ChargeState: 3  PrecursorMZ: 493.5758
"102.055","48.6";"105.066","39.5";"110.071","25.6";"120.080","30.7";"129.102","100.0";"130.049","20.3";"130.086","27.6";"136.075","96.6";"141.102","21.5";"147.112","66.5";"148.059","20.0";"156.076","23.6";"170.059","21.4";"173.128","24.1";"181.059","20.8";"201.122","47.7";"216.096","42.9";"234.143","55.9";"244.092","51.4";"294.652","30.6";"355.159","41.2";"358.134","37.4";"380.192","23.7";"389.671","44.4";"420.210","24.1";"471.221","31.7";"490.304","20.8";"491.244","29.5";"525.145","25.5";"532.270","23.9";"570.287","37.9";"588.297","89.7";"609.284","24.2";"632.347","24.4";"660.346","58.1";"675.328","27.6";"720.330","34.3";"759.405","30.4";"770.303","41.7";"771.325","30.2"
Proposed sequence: NENIVYASPAADSK 0.99
PTMs: none
Elemental formula: C63H99N17O24
Share of listed intensity explained: 55%
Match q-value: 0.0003
Source protein: Type II toxin-antitoxin system HicB family antitoxin (GXM18_17700, A0ABX6JAL2)
Position in protein: 22-35
Species: Blautia producta
Order taken from the database: N1-E2, Y6-A7, A11-D12
Ions assigned: {"147.112": "y1", "234.143": "y2", "420.210": "y4", "491.244": "y5", "588.297": "y6", "294.652": "y6++", "675.328": "y7", "244.092": "b2", "358.134": "b3", "471.221": "b4", "570.287": "b5", "129.102": "y1-H2O", "130.086": "y1-NH3", "216.096": "a2", "355.159": "internal PAAD", "102.055": "imm E", "136.075": "imm Y"}

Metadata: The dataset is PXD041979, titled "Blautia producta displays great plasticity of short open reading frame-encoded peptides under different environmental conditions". The sample was taken from Blautia producta ATCC 27340 = DSM 2950. Sample details: strain: DSM 2950; genome: CP039126; material: cells; time: exponential phase; medium: YCFA; extract: low-molecular-weight fraction, basic depletion (ACN/TEAB). For digestion, trypsin was used. Fragmentation type: HCD.